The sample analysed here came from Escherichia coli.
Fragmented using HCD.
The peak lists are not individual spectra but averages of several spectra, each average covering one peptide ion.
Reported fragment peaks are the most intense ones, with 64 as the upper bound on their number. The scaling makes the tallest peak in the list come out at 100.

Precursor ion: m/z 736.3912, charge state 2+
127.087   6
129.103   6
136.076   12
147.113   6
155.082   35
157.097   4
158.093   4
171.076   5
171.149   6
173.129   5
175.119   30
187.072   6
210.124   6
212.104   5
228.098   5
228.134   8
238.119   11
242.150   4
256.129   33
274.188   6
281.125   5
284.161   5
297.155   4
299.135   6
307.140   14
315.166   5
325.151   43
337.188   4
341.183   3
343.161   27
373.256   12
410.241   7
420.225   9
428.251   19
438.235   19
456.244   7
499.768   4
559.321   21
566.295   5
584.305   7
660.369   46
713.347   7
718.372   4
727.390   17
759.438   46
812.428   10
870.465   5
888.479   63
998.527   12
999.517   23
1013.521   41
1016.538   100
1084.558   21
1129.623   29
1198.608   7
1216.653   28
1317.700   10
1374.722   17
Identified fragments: 127.087 -> a2, 155.082 -> b2, 158.093 -> y1-NH3, 175.119 -> y1, 187.072 -> internal GE, 228.134 -> a3, 238.119 -> b3-H2O, 242.150 -> internal IQ, 256.129 -> b3, 274.188 -> y2, 315.166 -> a4, 325.151 -> b4-H2O, 343.161 -> b4, 373.256 -> y3, 428.251 -> a5, 438.235 -> b5-H2O, 456.244 -> b5, 499.768 -> y9-H2O^2, 559.321 -> y5, 566.295 -> b6-H2O, 584.305 -> b6, 660.369 -> y6, 713.347 -> b7, 727.390 -> precursor-H2O^2, 759.438 -> y7, 870.465 -> y8-H2O, 888.479 -> y8, 998.527 -> y9-H2O, 999.517 -> y9-NH3, 1016.538 -> y9, 1129.623 -> y10, 1216.653 -> y11, 1317.700 -> y12, 1374.722 -> y13
Candidate: PGTSIQEVTGEVVR (confidence 99%)
PTMs: none
Bond coverage: 12 of 13